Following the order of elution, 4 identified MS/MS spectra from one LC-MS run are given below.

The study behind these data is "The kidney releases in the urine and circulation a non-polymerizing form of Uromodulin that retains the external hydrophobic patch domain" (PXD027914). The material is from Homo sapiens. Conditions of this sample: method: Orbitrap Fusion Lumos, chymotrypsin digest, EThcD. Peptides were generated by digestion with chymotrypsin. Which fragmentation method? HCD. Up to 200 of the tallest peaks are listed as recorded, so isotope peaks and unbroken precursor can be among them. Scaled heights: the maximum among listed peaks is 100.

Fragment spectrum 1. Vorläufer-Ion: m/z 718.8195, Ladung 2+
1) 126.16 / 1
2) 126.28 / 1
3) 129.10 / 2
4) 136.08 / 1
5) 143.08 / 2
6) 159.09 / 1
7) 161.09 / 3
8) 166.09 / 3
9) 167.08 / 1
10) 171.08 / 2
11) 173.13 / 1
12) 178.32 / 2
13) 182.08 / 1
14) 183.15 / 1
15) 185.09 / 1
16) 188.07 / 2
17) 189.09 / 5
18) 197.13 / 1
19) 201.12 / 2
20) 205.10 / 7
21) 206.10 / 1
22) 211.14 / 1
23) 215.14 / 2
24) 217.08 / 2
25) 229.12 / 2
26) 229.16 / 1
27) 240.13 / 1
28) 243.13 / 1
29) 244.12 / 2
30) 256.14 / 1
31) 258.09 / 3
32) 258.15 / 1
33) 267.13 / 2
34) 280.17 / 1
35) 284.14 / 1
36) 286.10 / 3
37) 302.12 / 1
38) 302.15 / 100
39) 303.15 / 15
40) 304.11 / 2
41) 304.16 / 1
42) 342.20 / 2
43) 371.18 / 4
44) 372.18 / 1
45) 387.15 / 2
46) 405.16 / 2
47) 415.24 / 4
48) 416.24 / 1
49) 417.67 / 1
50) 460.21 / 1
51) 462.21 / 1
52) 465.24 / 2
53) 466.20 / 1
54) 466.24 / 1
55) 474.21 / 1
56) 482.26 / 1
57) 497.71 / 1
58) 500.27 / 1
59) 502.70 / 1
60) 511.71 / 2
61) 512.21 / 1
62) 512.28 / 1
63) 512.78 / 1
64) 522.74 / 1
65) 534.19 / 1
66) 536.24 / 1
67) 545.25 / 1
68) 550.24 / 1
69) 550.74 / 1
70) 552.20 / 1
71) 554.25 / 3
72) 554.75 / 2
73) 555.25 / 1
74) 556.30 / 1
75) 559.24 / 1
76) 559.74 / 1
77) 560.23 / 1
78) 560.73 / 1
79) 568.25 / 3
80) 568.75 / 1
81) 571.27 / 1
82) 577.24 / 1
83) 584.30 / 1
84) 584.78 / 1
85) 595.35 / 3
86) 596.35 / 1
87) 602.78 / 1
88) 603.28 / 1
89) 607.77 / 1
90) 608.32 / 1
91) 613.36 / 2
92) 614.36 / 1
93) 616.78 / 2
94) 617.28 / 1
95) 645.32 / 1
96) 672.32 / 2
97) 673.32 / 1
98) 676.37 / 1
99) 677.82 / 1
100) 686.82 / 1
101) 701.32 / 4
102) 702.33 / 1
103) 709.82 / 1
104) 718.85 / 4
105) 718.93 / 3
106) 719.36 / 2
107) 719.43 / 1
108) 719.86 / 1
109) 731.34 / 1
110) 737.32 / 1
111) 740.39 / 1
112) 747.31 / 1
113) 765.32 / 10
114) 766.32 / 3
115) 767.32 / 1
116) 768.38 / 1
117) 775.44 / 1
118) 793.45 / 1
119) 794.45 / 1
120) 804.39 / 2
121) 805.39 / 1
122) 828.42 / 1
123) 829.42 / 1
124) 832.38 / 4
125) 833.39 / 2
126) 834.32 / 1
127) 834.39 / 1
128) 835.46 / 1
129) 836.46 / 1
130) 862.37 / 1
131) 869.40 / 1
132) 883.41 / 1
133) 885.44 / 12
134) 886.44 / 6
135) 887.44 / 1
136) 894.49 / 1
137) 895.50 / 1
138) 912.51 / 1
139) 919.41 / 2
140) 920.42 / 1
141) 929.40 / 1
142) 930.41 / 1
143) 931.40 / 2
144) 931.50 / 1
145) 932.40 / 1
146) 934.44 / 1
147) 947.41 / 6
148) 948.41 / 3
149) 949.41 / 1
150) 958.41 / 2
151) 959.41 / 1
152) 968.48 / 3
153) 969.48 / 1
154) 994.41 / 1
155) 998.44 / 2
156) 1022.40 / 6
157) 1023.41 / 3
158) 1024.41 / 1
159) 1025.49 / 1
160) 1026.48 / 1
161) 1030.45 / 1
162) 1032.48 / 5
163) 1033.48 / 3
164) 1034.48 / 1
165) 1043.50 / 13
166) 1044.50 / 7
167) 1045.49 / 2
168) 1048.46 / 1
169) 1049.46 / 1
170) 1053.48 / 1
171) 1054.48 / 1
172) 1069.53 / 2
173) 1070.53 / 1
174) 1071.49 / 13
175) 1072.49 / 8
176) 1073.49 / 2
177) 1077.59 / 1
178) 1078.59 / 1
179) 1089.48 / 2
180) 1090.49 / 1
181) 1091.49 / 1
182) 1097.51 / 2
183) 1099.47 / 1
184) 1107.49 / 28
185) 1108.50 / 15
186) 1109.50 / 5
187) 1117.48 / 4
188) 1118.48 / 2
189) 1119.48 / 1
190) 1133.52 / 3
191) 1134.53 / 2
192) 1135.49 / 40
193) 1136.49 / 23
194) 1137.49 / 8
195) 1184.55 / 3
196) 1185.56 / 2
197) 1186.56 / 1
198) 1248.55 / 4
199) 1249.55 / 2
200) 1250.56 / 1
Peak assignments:
y1	205.10
y2	302.15
y3	415.24
y5	672.32
y6	828.42
y7	885.44
y8	1032.48
y9	1133.52
y10	1248.55
b2	189.09
b3	304.11
b4	405.16
b5	552.20
b7	765.32
b8	862.37
b9	1022.40
b9²⁺	511.71
b10	1135.49
b10²⁺	568.25
b11²⁺	616.78
y2-H2O	284.14
y8-CH4SO	968.48
y9-CH4SO	1069.53
y10-CH4SO	1184.55
b2-H2O	171.08
b3-H2O	286.10
b4-H2O	387.15
b5-H2O	534.19
b7-CH4SO	701.32
b7-H2O	747.31
b9-CH4SO	958.41
b9-H2O²⁺	502.70
b10-CH4SO	1071.49
b10-H2O	1117.48
b10-H2O²⁺	559.24
b11-H2O²⁺	607.77
a2	161.09
a7	737.32
a9	994.41
a10	1107.49
precursor-CH4SO²⁺	686.82
precursor-H2O²⁺	709.82
int LP-CO	183.15
int LP	211.14
int TD	217.08
int PC[Carbamidomethyl]	258.09
int PC[Carbamidomethyl]L	371.18
int TM[Oxidation]GR	462.21
imm(W)	159.09
y1 iso1	206.10
y2 iso1	303.15
y2 iso2	304.16
int PC[Carbamidomethyl]L iso1	372.18
y3 iso1	416.24
b9²⁺ iso1	512.21
b10-H2O²⁺ iso1	559.74
b10²⁺ iso1	568.75
b11²⁺ iso1	617.28
y5 iso1	673.32
b7-CH4SO iso1	702.33
b7 iso1	766.32
b7 iso2	767.32
y6 iso1	829.42
y7 iso1	886.44
y7 iso2	887.44
b9-CH4SO iso1	959.41
y8-CH4SO iso1	969.48
b9 iso1	1023.41
b9 iso2	1024.41
y8 iso1	1033.48
y8 iso2	1034.48
y9-CH4SO iso1	1070.53
b10-CH4SO iso1	1072.49
b10-CH4SO iso2	1073.49
a10 iso1	1108.50
a10 iso2	1109.50
b10-H2O iso1	1118.48
b10-H2O iso2	1119.48
y9 iso1	1134.53
b10 iso1	1136.49
b10 iso2	1137.49
y10-CH4SO iso1	1185.56
y10-CH4SO iso2	1186.56
y10 iso1	1249.55
y10 iso2	1250.56
Peptide: STDTM[Oxidation]GRPC[Carbamidomethyl]LPW
Chance of being right: 99%
Chemical formula: C60H93N17O20S2 | Monoisotopic mass: 1435.6224 Da | Error: +1.4 ppm | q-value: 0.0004 | Protein: Urokinase-type plasminogen activator (PLAU, P00749) | Species: Homo sapiens

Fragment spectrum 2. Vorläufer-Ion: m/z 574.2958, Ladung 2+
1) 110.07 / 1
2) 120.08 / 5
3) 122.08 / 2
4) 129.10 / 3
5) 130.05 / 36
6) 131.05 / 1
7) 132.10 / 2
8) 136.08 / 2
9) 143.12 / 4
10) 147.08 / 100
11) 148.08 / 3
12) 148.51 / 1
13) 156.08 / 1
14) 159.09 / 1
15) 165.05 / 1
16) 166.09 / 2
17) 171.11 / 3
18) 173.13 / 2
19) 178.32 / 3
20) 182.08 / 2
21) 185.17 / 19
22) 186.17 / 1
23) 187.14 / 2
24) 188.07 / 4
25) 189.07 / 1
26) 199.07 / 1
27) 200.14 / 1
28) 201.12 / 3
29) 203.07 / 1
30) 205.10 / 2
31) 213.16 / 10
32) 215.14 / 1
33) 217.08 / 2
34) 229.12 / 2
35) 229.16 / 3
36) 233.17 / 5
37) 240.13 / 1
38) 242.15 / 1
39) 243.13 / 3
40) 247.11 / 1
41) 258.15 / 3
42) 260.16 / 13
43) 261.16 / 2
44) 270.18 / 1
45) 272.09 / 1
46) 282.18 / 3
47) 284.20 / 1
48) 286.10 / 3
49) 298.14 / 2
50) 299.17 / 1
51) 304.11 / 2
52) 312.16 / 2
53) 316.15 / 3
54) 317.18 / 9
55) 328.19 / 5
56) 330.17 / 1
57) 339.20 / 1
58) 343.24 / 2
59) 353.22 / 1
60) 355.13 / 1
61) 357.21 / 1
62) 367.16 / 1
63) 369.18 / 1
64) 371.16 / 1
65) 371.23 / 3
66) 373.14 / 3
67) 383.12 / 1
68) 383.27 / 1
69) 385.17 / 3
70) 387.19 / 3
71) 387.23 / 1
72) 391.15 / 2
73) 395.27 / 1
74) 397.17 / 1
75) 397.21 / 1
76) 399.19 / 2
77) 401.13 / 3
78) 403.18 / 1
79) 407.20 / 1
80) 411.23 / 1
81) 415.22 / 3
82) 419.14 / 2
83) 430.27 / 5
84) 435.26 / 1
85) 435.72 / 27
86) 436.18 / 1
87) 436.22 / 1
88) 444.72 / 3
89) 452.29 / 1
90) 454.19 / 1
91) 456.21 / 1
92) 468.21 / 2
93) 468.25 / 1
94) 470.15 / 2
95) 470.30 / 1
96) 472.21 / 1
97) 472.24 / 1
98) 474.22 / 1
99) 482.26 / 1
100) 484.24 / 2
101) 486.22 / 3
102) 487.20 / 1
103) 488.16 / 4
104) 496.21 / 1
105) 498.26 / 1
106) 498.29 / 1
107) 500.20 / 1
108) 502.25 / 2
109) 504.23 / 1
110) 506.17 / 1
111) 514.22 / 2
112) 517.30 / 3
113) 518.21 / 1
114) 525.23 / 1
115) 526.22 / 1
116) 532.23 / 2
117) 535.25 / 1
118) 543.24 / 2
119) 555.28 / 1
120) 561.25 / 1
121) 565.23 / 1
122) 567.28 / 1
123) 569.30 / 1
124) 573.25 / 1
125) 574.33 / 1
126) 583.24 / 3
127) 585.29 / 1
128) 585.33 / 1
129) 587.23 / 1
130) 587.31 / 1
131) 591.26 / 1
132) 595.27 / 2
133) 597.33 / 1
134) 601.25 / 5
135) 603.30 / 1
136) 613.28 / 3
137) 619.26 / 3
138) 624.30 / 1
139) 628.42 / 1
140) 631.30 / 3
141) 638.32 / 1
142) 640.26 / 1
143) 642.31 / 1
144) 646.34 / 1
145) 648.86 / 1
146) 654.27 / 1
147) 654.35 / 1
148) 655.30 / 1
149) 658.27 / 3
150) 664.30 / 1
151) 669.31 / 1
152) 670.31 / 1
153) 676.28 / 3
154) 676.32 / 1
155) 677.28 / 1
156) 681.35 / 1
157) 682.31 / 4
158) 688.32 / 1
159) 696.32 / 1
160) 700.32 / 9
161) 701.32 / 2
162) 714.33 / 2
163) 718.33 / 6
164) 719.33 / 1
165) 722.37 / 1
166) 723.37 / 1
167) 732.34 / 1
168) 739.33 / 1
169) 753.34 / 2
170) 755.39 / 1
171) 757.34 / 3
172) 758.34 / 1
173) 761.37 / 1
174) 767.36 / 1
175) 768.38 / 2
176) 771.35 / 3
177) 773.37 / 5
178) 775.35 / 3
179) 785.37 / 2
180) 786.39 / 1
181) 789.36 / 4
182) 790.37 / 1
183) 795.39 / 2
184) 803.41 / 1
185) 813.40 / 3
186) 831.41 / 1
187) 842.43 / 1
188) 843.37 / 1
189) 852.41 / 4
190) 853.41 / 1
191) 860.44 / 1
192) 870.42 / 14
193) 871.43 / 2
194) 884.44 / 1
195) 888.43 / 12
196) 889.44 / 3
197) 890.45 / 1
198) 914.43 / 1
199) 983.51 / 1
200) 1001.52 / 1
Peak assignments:
y1	147.08
y2	260.16
y3	317.18
y4	430.27
y5	517.30
y6	646.34
b2	213.16
b3	328.19
b4	415.22
b5	502.25
b6	631.30
b7	718.33
b8	831.41
b9	888.43
b10	1001.52
y1-NH3	130.05
y2-H2O	242.15
y2-NH3	243.13
y3-H2O	299.17
b4-H2O	397.21
b5-H2O	484.24
b6-H2O	613.28
b7-H2O	700.32
b8-H2O	813.40
b9-H2O	870.42
b10-H2O	983.51
a2	185.17
a4	387.23
a6	603.30
a8	803.41
a9	860.44
int IG-CO	143.12
int IG	171.11
int SI-CO	173.13
int SE-H2O	199.07
int SI	201.12
int DS	203.07
int SE	217.08
int LD	229.12
int SIG-H2O	240.13
int SIG	258.15
int IGL	284.20
int SSE-H2O	286.10
int LDS-H2O	298.14
int SSE	304.11
int ESI-H2O	312.16
int LDS	316.15
int ESI	330.17
int SIGL	371.23
int ESIG	387.19
int SSES	391.15
int LDSS	403.18
int DSSE	419.14
y1-NH3 iso1	131.05
y1 iso1	148.08
a2 iso1	186.17
b7-H2O iso1	701.32
b7 iso1	719.33
b9-H2O iso1	871.43
b9 iso1	889.44
Peptide: VLDSSESIGLQ
Chance of being right: 99%
Chemical formula: C48H82N12O20 | Monoisotopic mass: 1146.5768 Da | Error: +0.2 ppm | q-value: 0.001 | Protein: Collagen alpha-1(VI) chain (COL6A1, P12109) | Species: Homo sapiens

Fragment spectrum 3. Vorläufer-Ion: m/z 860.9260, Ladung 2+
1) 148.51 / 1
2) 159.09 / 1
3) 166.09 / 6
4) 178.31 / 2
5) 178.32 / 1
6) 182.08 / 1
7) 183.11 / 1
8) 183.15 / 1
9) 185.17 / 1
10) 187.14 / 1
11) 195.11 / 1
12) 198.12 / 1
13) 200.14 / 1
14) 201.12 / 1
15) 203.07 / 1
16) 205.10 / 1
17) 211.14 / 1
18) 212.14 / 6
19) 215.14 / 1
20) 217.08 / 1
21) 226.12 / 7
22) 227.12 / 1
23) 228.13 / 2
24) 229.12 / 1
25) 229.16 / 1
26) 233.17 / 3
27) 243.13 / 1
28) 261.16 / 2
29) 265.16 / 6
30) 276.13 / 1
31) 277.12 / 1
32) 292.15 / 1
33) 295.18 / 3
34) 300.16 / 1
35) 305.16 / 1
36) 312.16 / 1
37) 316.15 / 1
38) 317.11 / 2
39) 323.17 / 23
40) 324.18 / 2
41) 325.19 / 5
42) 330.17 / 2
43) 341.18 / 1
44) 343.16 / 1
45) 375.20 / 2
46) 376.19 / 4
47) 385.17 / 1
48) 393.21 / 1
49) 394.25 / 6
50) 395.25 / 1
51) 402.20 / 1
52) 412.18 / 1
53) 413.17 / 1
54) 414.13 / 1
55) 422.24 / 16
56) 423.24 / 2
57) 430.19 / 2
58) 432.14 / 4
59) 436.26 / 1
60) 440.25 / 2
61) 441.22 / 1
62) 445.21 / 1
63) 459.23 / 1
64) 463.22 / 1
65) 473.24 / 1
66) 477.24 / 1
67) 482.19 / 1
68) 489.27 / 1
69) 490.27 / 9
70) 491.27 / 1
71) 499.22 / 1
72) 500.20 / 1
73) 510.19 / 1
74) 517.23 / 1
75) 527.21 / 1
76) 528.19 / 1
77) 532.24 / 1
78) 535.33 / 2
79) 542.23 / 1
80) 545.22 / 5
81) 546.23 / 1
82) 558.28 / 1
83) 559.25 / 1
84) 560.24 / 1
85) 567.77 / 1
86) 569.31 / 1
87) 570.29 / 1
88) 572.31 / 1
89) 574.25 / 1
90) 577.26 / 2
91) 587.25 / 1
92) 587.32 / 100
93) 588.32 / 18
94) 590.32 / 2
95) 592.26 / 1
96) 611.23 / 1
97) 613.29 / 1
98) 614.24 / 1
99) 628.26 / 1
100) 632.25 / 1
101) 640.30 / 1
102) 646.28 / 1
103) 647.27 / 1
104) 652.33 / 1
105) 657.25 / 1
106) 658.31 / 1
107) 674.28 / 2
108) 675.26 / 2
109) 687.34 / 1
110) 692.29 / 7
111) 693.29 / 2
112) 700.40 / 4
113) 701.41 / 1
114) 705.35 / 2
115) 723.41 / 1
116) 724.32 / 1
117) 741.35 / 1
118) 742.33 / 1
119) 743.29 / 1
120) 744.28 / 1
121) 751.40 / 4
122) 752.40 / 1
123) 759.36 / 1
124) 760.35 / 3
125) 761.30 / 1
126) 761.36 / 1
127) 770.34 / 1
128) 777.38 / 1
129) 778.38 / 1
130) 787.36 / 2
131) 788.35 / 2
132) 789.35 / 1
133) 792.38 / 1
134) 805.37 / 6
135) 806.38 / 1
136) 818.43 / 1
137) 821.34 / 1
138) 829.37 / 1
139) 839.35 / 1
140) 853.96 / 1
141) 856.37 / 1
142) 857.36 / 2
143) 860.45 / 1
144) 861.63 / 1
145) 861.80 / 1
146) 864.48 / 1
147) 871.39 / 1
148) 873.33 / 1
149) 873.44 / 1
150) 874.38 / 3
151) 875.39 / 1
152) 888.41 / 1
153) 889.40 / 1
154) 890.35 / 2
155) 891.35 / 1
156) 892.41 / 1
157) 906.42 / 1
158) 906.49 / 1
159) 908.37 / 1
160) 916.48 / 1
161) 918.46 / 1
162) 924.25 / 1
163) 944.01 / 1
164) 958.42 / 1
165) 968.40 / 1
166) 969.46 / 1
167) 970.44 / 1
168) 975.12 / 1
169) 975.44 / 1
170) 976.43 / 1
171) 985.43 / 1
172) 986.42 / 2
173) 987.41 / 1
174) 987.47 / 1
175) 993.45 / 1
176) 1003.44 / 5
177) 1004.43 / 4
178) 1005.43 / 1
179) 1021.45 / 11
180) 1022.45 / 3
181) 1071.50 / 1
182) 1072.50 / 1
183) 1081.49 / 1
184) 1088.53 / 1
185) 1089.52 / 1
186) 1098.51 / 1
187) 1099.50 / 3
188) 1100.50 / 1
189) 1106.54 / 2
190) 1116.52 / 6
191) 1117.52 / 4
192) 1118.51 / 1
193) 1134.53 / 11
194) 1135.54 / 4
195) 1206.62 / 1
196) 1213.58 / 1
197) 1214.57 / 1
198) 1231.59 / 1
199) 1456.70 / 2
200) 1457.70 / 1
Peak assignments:
y1	166.09
y2	265.16
y3	393.21
y4	490.27
y5	587.32
y6	700.40
y8	916.48
b2	261.16
b3	376.19
b4	463.22
b5	577.26
b6	692.29
b7	805.37
b8	892.41
b9	1021.45
b10	1134.53
b11	1231.59
b13	1456.70
y3-H2O	375.20
y4-NH3	473.24
y5-NH3	570.29
b4-H2O	445.21
b5-H2O	559.25
b5-NH3	560.24
b6-H2O	674.28
b6-NH3	675.26
b7-H2O	787.36
b7-NH3	788.35
b9-H2O	1003.44
b10-H2O	1116.52
b11-H2O	1213.58
a2	233.17
a7	777.38
a9	993.45
a10	1106.54
int IS-H2O	183.11
int LP-CO	183.15
int PP	195.11
int PQ-CO	198.12
int QV-CO	200.14
int IS	201.12
int DS	203.07
int LP	211.14
int EL-CO	215.14
int SE	217.08
int PQ	226.12
int QV	228.13
int LD	229.12
int EL	243.13
int ISE-H2O	312.16
int LDS	316.15
int DSN	317.11
int PPQ	323.17
int PQV	325.19
int ISE	330.17
int NN[Deamidated]I	343.16
int PPQV	422.24
int LDSN	430.19
int DSNN[Deamidated]	432.14
int LPPQ	436.26
int PQ iso1	227.12
int PPQ iso1	324.18
int PPQV iso1	423.24
y4 iso1	491.27
y5 iso1	588.32
b6 iso1	693.29
y6 iso1	701.41
a7 iso1	778.38
b7-NH3 iso1	789.35
b7 iso1	806.38
b9 iso1	1022.45
b10 iso1	1135.54
b11-H2O iso1	1214.57
b13 iso1	1457.70
Peptide: FLDSNN[Deamidated]ISELPPQVF
Chance of being right: 90%
Close rivals: FLDSN[Deamidated]NISELPPQVF, probability 5%
Same sequence; the site is what is uncertain.
Chemical formula: C79H117N17O26 | Monoisotopic mass: 1719.8356 Da | Error: +1.1 ppm | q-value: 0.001 | Protein: Carboxypeptidase N subunit 2 (CPN2, P22792) | Species: Homo sapiens

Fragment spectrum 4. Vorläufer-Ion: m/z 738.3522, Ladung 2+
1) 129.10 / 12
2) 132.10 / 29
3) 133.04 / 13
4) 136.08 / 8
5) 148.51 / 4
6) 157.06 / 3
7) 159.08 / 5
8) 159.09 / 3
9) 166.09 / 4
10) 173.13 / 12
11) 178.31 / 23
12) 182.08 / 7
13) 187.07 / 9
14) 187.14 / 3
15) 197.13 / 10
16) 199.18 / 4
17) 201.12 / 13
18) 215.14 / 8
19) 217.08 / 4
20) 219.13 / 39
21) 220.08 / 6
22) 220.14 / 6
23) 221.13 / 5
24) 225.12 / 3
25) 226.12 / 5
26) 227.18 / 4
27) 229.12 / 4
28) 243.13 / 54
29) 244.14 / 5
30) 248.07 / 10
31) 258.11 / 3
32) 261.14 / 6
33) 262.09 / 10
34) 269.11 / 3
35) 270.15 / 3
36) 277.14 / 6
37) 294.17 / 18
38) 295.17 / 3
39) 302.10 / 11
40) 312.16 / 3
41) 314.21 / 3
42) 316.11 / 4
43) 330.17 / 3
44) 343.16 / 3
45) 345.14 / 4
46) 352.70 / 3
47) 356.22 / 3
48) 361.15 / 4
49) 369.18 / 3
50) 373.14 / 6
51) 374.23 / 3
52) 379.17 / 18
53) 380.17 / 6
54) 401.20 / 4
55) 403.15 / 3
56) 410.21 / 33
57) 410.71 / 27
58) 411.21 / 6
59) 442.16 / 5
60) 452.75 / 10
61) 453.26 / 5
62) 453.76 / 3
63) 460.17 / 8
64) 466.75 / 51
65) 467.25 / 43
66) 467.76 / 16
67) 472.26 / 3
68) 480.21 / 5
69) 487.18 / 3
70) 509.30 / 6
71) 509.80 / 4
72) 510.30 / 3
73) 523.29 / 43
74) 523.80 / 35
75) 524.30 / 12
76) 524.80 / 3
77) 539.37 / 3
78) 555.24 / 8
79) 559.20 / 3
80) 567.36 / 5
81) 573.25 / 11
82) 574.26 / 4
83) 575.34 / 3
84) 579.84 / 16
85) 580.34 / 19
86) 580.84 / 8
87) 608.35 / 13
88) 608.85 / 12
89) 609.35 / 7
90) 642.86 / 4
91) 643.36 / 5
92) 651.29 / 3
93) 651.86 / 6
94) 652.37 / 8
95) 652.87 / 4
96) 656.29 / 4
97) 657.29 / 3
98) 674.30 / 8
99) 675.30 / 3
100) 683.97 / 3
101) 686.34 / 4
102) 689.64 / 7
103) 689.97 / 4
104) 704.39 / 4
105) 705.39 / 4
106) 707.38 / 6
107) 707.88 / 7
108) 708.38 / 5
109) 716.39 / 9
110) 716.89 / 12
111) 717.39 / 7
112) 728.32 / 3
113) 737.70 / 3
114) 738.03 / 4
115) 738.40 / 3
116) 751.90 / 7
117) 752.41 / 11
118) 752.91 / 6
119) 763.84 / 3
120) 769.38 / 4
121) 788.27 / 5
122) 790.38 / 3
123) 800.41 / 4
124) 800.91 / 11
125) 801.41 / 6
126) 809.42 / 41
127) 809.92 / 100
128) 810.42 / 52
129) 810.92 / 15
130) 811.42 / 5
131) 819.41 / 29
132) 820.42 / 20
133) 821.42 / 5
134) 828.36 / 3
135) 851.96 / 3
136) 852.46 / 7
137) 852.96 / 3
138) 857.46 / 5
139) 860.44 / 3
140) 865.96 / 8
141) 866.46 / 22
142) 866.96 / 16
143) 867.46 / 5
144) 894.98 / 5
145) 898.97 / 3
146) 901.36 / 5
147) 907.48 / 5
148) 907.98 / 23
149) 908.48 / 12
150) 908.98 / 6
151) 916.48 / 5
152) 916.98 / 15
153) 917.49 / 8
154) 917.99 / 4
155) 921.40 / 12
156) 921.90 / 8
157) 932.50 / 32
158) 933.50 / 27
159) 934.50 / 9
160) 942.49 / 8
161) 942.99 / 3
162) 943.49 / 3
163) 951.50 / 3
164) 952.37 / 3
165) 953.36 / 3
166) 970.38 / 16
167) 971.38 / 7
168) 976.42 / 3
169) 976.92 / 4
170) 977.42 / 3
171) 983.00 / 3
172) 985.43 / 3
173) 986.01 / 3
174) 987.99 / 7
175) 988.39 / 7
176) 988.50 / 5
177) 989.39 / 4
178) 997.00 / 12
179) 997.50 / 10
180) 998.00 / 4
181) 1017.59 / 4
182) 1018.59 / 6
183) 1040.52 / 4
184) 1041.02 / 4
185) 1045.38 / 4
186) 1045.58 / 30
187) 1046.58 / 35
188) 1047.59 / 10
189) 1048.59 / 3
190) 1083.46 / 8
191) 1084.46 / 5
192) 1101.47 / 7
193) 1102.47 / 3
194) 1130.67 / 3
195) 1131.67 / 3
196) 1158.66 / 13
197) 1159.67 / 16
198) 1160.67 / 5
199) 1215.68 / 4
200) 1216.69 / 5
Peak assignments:
y1	132.10
y2	261.14
y3	374.23
b2	187.07
b3	302.10
b4	373.14
b6	559.20
b8	788.27
b9	901.36
b10	988.39
b11	1101.47
y2-H2O	243.13
y3-H2O	356.22
b10-H2O	970.38
b11-H2O	1083.46
a2	159.08
a4	345.14
y2-H2O iso1	244.14
b10-H2O iso1	971.38
b10 iso1	989.39
b11-H2O iso1	1084.46
b11 iso1	1102.47
Peptide: DADAGENDLSLLEL as its M+1 isotope
Chance of being right: 90%
Chemical formula: C61H99N15O27 | Monoisotopic mass: 1473.6835 Da | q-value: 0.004 | Protein: Vitamin K-dependent protein Z (PROZ, P22891) | Species: Homo sapiens